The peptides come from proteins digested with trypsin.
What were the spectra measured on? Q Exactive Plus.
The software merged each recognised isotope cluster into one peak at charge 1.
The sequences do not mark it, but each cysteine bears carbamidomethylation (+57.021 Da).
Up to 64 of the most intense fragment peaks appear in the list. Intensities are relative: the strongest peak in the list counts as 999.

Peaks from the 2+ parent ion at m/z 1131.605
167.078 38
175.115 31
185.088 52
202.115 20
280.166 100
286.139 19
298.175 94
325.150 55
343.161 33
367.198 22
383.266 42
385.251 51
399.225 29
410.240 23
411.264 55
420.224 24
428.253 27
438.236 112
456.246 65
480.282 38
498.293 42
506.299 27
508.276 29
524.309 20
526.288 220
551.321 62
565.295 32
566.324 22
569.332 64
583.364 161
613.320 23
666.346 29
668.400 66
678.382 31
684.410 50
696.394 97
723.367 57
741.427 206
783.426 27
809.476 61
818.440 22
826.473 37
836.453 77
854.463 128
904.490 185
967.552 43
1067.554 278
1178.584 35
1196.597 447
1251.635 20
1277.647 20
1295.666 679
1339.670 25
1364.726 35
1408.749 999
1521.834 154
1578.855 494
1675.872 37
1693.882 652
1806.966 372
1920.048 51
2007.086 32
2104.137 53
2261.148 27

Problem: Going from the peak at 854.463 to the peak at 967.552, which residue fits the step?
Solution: The distance between the peaks is 113.089, which fits the residue mass of leucine or isoleucine (L/I), 113.084.

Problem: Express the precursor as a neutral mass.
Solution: It is 2261.195 Da, since (m/z − 1.00728) × 2 gives that value.

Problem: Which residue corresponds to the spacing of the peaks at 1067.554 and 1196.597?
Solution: It works out to 129.043, which fits glutamate (E) (residue mass 129.043).

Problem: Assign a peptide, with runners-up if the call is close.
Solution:
#1 ASPSLLDGIIVEYYGTPTPLR [secure]

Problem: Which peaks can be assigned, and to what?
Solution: 280.166 is PSL-H2O internal; 286.139 is LDG internal; 298.175 is PSL internal; 325.150 is b4-H2O; 343.161 is b4; 383.266 is GIIV internal; 399.225 is LLDG internal; 428.253 is a5; 438.236 is b5-H2O; 456.246 is b5; 526.288 is PSLLD internal; 551.321 is b6-H2O; 569.332 is b6; 666.346 is b7-H2O; 684.410 is y6; 723.367 is b8-H2O; 741.427 is y7; 826.473 is a9; 836.453 is b9-H2O; 854.463 is b9; 904.490 is y8; 967.552 is b10; 1067.554 is y9; 1178.584 is y10-H2O; 1196.597 is y10; 1277.647 is y11-H2O; 1295.666 is y11; 1408.749 is y12; 1521.834 is y13; 1578.855 is y14; 1675.872 is y15-H2O; 1693.882 is y15; 1806.966 is y16; 1920.048 is y17; 2007.086 is y18; 2104.137 is y19

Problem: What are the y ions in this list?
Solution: y6, y7, y8, y9, y10, y11, y12, y13, y14, y15, y16, y17, y18 and y19.

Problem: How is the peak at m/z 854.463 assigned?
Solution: The ion observed at m/z 854.463 is b9. It represents the first 9 residues (ASPSLLDGI), charge 1+.

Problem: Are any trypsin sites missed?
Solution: No site was missed.